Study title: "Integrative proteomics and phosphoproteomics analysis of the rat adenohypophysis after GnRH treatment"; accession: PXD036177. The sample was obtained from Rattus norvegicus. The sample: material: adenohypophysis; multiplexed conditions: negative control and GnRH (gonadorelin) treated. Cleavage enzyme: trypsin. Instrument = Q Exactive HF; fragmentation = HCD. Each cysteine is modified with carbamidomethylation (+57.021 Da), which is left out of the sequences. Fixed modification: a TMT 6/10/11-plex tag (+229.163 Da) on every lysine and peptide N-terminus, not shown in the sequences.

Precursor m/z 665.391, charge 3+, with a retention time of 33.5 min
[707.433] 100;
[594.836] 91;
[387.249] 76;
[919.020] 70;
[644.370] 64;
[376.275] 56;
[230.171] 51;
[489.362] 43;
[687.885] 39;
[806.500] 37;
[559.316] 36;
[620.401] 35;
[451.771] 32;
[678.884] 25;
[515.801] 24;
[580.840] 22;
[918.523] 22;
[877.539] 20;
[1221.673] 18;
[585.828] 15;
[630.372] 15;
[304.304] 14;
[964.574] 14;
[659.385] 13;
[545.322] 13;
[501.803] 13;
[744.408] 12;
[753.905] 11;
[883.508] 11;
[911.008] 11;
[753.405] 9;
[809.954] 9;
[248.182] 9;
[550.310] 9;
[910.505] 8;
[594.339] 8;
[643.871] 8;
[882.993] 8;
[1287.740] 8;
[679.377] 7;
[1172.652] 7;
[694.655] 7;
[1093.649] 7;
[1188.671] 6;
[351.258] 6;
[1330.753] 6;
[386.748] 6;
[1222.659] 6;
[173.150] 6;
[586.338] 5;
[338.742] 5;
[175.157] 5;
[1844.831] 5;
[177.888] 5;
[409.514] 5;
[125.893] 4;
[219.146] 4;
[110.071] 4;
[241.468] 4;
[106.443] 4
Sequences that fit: {"AKDEQSAVSMLK": "high, 99%"}
Modified residues: only the fixed ones
Elemental formula: C78[13C]12H155N18[15N]3O26S
Explained intensity: 72%
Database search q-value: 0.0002
Protein's organism: Rattus norvegicus
Order not fixed by the main ion series: A1-D3
Fragment assignments:
- tag ion, 230.171
- y1, 376.275
- b3^2, 387.249
- b4^2, 451.771
- y2, 489.362
- b5^2, 515.801
- b6-H2O^2, 550.310
- b6^2, 559.316
- b7-H2O^2, 585.828
- b7^2, 594.836
- y3, 620.401
- b8^2, 644.370
- precursor-H2O^3, 659.385
- b9-H2O^2, 678.884
- b9-NH3^2, 679.377
- b9^2, 687.885
- y4, 707.433
- b10-H2O^2, 744.408
- b10^2, 753.405
- b10^2+i, 753.905
- y5, 806.500
- b11^2, 809.954
- y6, 877.539
- y7, 964.574
- b7, 1188.671
- y9, 1221.673
- b8, 1287.740